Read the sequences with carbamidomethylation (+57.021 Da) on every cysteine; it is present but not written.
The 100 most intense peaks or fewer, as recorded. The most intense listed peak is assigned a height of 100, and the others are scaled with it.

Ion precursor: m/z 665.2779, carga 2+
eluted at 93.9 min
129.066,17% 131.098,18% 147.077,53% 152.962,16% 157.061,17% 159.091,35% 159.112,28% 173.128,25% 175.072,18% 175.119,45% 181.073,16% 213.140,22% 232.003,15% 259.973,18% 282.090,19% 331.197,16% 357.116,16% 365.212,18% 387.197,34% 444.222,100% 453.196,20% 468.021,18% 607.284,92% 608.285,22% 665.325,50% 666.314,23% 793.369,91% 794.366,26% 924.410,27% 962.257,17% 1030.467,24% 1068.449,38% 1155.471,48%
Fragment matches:
175.119: y1
387.197: y3
444.222: y4
607.284: y5
793.369: y6
924.410: y7
1068.449: y9
1155.471: y10
175.072: b2
157.061: b2-H2O
147.077: a2
159.091: immonium W
608.285: y5 isotope
794.366: y6 isotope
Peptide call: SSSGSMWYGPDR (confidence 0.99)
PTMs: none
Molecular formula: C56H80N16O20S
Calculated mass: 1328.5456 Da
Precursor error: -3.2 ppm
Intensity explained: 62%
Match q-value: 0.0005
Source protein: Chlorophyll a-b binding protein, chloroplastic (LOC112296073, A0A2K1IZ77)
Observed mass: 1328.541 Da
Order not shown by the fragments: G4-S5, P10-D11

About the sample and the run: organism=Physcomitrium patens. The digesting enzyme was trypsin. Spectra from Q Exactive, fragmentation method HCD.